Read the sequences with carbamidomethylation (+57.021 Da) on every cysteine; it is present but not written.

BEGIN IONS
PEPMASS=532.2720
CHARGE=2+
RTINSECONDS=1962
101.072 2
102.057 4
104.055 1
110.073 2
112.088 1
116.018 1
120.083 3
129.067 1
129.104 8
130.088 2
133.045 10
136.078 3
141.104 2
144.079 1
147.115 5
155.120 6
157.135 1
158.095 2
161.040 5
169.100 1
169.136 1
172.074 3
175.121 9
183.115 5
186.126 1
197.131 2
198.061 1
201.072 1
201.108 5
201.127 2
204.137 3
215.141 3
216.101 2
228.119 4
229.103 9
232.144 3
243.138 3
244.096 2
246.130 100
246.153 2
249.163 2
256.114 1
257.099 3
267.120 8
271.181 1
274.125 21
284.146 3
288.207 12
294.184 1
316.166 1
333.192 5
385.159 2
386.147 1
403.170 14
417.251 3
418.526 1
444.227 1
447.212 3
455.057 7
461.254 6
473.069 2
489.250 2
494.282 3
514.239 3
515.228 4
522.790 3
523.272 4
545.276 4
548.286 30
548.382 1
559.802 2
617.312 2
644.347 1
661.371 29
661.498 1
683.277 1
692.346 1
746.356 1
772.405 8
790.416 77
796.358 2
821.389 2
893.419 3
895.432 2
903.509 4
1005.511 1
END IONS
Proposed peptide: CIELSQSAR
Estimated probability: 0.99
Chemical formula: C42H74N14O16S
Calculated mass: 1062.5128 Da
Cleavages seen: 7 of 8
From protein: Nucleoside deaminase (RAK27_05565, A0AAW9JNT4)
Species: Carnobacterium maltaromaticum
Observed mass: 1062.529 Da
Order taken from the database: S7-A8
Explained peaks:
101.07: imm Q
102.06: imm E
112.09: imm R-NH3
133.05: a1
158.10: y1-NH3
175.12: y1
183.12: LS-H2O internal
201.13: LS internal
215.14: IE-CO internal
216.10: SQ internal
243.14: IE internal
246.13: a2
256.11: b2-H2O
274.13: b2
316.17: y3-NH3
333.19: y3
385.16: b3-H2O
403.17: b3
444.23: y4-NH3
461.25: y4
548.29: y5
644.35: y6-NH3
661.37: y6
772.41: y7-H2O
790.42: y7
903.51: y8

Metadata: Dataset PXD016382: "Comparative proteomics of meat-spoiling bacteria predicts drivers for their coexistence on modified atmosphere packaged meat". Sample conditions: material: bacterial cells; medium: meat simulation medium; time: exponential growth phase. The proteins were cleaved with trypsin. Instrument used: Q Exactive HF-X. Fragmentation used: HCD.